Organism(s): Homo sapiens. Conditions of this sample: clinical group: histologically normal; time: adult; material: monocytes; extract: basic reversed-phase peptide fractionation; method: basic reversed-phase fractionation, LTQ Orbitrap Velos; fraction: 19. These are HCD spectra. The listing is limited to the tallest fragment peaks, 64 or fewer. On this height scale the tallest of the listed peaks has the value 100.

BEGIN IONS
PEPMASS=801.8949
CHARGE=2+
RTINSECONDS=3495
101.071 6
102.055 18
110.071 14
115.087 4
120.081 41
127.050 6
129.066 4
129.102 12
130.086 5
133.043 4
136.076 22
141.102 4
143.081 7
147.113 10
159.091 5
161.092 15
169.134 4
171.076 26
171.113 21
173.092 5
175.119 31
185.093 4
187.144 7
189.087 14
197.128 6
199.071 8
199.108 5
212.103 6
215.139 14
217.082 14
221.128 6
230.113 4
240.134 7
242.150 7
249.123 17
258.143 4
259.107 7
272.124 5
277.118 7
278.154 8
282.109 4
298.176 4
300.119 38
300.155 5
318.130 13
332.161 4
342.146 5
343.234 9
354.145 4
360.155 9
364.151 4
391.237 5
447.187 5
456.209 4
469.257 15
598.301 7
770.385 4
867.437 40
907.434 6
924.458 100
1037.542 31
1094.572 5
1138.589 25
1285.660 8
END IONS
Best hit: TSEFTLGPTAEFFR 99%
Modified residues: none
Calculated mass: 1601.7726 Da
Precursor error: +1.7 ppm
Matched intensity: 73%
Backbone bonds with an ion: 10 of 13
From protein: UDP-N-acetylhexosamine pyrophosphorylase-like protein 1 (UAP1L1, Q3KQV9)
Protein's organism: Homo sapiens
Observed mass: 1601.775 Da
Fragment ions: y8 = 924.458, imm(F) = 120.081, y7 = 867.437, b3-H2O = 300.119, y9 = 1037.542, y1 = 175.119, b2-H2O = 171.076, y10 = 1138.589, internal LG = 171.113, imm(E) = 102.055, internal FT = 249.123, y3 = 469.257, a2 = 161.092, internal TL = 215.139, b2 = 189.087, internal SE = 217.082, b3 = 318.130, y11 = 1285.660, internal SE-H2O = 199.071, internal TL-CO = 187.144, internal EF-H2O = 259.107, internal EF = 277.118, y4 = 598.301, y8-NH3 = 907.434, internal FT-CO = 221.128, internal TL-H2O = 197.128, internal PT = 199.108, b4-H2O = 447.187, internal TA = 173.092, internal SEF = 364.151, y6 = 770.385